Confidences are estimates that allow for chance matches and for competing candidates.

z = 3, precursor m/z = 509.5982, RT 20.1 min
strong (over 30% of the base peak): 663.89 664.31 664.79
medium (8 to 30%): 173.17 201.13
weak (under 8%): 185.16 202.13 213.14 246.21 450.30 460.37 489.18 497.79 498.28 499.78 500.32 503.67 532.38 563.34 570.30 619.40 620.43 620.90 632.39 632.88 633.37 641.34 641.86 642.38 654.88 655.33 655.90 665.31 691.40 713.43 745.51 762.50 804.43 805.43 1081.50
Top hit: TVSNLGHSGDVVDVK (0.90)
Modified residues: none; Molecular formula: C64H107N19O24; Precursor error: -0.6 ppm; Share of listed intensity explained: 47%; Backbone bonds with an ion: 4 of 14; From protein: Large ribosomal subunit protein bL9 (rplI, B7GTS5); Position in protein: 11-25; Organism: Bifidobacterium longum; Neutral mass: 1525.773 Da; Residues whose order the peaks leave open: T1-V2, L5-D13, V14-K15
Peak labels: 173.17 is a_2, 201.13 is b_2, 246.21 is y_2, 497.79 is y_10-H2O++, 503.67 is precursor-H2O+++, 563.34 is y_11++, 620.43 is y_12++, 632.39 is b_13-H2O++, 641.34 is b_13++, 654.88 is y_13-H2O++, 663.89 is y_13++

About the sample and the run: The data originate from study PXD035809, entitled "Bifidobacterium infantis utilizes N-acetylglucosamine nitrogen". Organisms in this study: Bifidobacterium longum subsp. infantis and Bifidobacterium longum subsp. infantis ATCC 15697 = JCM 1222 = DSM 20088. The digest was prepared with trypsin. What were the spectra measured on? Orbitrap Fusion. Expect fragment mass errors of up to 0.5 m/z.